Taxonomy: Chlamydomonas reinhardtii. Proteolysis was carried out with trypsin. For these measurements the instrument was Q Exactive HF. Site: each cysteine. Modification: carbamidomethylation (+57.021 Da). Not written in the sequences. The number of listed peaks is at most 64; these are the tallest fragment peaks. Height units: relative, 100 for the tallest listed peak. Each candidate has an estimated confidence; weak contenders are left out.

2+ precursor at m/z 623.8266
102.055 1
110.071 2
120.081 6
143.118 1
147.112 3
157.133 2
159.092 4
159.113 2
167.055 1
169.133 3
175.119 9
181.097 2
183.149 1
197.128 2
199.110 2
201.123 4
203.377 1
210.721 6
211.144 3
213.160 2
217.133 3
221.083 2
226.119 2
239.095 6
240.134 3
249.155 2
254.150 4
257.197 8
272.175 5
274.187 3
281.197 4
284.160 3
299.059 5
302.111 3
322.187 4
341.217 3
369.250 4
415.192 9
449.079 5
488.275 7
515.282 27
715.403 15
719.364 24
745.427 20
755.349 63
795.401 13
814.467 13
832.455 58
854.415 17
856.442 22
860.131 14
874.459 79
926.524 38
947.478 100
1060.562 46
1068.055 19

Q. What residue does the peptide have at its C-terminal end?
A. Arginine, R.

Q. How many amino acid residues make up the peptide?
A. 11 amino acid residues.

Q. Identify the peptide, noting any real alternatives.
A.
- LWDLGSSEAIR: 0.95

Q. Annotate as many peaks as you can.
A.
102.055 → immonium E
159.092 → immonium W
175.119 → y1
272.175 → a2
415.192 → b3
488.275 → y4
719.364 → y7
832.455 → y8
947.478 → y9

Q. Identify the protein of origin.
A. Target of rapamycin complex subunit LST8 (CHLRE_17g713900v5, A8JDD2), residues 279 to 289.

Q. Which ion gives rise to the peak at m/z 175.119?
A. The annotation at m/z 175.119 is y1, which stands for the last residue (R), charge 1+.